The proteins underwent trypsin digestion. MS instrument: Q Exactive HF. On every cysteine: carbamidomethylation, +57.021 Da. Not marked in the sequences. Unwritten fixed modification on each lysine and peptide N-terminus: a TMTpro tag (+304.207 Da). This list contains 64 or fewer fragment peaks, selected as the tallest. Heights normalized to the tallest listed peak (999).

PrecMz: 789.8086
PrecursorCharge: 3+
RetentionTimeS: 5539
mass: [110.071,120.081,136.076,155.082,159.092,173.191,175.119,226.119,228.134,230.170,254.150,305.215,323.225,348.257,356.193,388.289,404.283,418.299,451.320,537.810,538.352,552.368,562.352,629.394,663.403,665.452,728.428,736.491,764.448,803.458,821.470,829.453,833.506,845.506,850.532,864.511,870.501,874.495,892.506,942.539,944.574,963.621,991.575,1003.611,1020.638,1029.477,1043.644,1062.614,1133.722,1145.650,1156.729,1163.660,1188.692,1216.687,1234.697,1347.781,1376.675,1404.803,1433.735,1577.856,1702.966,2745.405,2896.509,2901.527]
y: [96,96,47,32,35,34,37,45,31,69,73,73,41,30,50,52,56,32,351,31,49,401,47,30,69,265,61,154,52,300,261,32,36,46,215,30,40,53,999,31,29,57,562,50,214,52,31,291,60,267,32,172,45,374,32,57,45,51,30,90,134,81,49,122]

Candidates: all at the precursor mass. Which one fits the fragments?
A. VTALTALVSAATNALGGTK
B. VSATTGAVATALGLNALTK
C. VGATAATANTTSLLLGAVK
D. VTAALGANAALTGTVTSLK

Final answer: B, VSATTGAVATALGLNALTK. Tally of matched b and y ions: 4 for A, 21 for B, 2 for C and 2 for D.

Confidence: firm, 99%
Peak labels: 228.134 internal LN; 305.215 cleaved tag; 356.193 internal GLNA; 404.283 b1; 451.320 y1; 552.368 y2; 562.352 b3; 663.403 b4; 665.452 y3; 736.491 y4; 764.448 b5; 803.458 b6-H2O; 821.470 b6; 833.506 y5-NH3; 850.532 y5; 864.511 a7; 874.495 b7-H2O; 892.506 b7; 963.621 y6; 991.575 b8; 1003.611 y7-NH3; 1020.638 y7; 1062.614 b9; 1133.722 y8; 1145.650 b10-H2O; 1163.660 b10; 1216.687 b11-H2O; 1234.697 b11; 1347.781 b12; 1404.803 b13; 1702.966 b16